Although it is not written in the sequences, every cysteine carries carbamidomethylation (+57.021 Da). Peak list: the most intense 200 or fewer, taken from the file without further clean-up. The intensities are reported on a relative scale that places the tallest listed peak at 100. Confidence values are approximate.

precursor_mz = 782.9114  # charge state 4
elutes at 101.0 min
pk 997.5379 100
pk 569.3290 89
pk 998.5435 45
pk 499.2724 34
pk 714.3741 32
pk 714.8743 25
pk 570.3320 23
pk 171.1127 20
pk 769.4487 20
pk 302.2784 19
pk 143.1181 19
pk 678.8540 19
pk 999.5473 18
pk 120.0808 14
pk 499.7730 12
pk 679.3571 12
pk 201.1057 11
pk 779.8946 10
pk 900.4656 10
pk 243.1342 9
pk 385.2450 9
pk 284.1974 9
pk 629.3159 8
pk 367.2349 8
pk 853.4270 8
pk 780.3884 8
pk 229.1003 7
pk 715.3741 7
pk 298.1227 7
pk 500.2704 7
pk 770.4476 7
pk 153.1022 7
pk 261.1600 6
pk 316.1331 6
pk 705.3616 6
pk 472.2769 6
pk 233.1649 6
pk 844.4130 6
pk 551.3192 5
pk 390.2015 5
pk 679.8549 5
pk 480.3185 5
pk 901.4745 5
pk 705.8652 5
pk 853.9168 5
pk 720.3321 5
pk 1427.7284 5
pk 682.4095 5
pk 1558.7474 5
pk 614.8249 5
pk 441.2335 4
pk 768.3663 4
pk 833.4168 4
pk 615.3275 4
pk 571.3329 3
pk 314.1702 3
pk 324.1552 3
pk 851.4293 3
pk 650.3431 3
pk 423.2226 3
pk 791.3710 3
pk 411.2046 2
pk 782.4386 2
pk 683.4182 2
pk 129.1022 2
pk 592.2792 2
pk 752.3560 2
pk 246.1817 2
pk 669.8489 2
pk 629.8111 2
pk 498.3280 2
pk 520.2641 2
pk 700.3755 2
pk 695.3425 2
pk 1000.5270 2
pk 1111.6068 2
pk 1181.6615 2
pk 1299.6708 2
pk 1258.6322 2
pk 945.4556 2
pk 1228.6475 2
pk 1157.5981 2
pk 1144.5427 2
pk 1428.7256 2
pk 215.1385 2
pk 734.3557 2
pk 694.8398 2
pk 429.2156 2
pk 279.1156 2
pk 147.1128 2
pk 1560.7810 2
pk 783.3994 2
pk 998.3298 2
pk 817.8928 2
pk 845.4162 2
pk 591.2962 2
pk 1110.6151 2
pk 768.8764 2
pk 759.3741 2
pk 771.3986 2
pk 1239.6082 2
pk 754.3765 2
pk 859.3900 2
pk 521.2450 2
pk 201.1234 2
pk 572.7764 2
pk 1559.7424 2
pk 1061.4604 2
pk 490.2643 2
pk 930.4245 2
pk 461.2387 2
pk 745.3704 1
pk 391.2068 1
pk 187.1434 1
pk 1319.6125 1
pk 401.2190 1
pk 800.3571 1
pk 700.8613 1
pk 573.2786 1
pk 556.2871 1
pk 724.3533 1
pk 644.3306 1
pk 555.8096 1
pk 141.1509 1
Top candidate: AVLTIDEKGTEAAGAMFLEAIPMSIPPEVK 0.99
Theoretical neutral mass: 3127.6185 Da | Intensity explained: 82% | Backbone bonds with an ion: 21 of 29 | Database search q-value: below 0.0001 | Protein: Alpha-1-antitrypsin (SERPINA1, P01009) | Residues whose order the peaks leave open: A1-V2, E7-E11, L18-E19, P22-M23, P27-E28
Ions assigned:
| m/z | ion |
|---|---|
| 120.0808 | immonium F |
| 129.1022 | y1-H2O |
| 143.1181 | a2 |
| 147.1128 | y1 |
| 153.1022 | b2-H2O |
| 171.1127 | b2 |
| 187.1434 | LT-CO internal |
| 201.1057 | PM-CO internal |
| 201.1234 | SI internal |
| 215.1385 | LT internal |
| 229.1003 | PM internal |
| 233.1649 | FL-CO internal |
| 243.1342 | LE internal |
| 246.1817 | y2 |
| 261.1600 | FL internal |
| 279.1156 | MF internal |
| 284.1974 | b3 |
| 298.1227 | PMS-H2O internal |
| 314.1702 | LEA internal |
| 316.1331 | PMS internal |
| 324.1552 | PPE internal |
| 367.2349 | b4-H2O |
| 385.2450 | b4 |
| 390.2015 | FLE internal |
| 391.2068 | FLE internal 13C |
| 423.2226 | PPEV internal |
| 429.2156 | IPMS internal |
| 461.2387 | FLEA internal |
| 472.2769 | y4 |
| 480.3185 | b5-H2O |
| 490.2643 | y9-H2O^2 |
| 498.3280 | b5 |
| 499.2724 | y9^2 |
| 499.7730 | y9^2 13C |
| 500.2704 | y9^2 13C2 |
| 521.2450 | MFLE internal |
| 551.3192 | y5-H2O |
| 555.8096 | y10^2 |
| 569.3290 | y5 |
| 570.3320 | y5 13C |
| 571.3329 | y5 13C2 |
| 614.8249 | b12^2 |
| 615.3275 | b12^2 13C |
| 650.3431 | b13^2 |
| 669.8489 | b14-H2O^2 |
| 678.8540 | b14^2 |
| 679.3571 | b14^2 13C |
| 679.8549 | b14^2 13C2 |
| 682.4095 | y6 |
| 683.4182 | y6 13C |
| 705.3616 | b15-H2O^2 |
| 705.8652 | b15-H2O^2 13C |
| 714.3741 | b15^2 |
| 714.8743 | b15^2 13C |
| 715.3741 | b15^2 13C2 |
| 769.4487 | y7 |
| 770.4476 | y7 13C |
| 779.8946 | b16^2 |
| 844.4130 | b17-H2O^2 |
| 853.4270 | b17^2 |
| 997.5379 | y9 |
| 998.5435 | y9 13C |
| 999.5473 | y9 13C2 |
| 1110.6151 | y10 |
| 1157.5981 | b11 |
| 1181.6615 | y11 |
| 1228.6475 | b12 |
| 1258.6322 | y24^2 |
| 1299.6708 | b13 |
| 1427.7284 | b15 |
| 1428.7256 | b15 13C |

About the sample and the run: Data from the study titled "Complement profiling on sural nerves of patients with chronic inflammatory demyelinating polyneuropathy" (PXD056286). The material is from Homo sapiens. Sample conditions: material: sural nerve. Digestion enzyme: trypsin. Mass spectrometer Q Exactive HF, fragmentation HCD.